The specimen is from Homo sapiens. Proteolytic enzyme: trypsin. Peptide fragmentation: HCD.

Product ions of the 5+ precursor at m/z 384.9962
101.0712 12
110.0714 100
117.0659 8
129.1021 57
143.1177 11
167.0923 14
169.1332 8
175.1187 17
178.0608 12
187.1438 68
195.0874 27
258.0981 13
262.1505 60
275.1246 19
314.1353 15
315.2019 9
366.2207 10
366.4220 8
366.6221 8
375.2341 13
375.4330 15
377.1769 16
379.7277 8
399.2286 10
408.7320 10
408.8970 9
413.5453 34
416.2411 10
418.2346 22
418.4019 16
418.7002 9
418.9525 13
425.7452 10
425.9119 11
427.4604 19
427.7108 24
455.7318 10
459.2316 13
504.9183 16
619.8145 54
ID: TLGHHHPIRTEQHDSR (90%)
Formula: C80H125N31O25
Precursor neutral mass: 1919.945 Da
Residues the ladder does not order: T1-H4, P7-H13
Ions assigned: 110.0714 = imm. H, 187.1438 = a2, 262.1505 = y2, 619.8145 = y10++, 413.5453 = y10+++, 195.0874 = internal-GH, 275.1246 = internal-HH, 175.1187 = y1, 377.1769 = y3, 504.9183 = y12+++, 167.0923 = internal-GH-CO, 459.2316 = y11+++, 101.0712 = imm. Q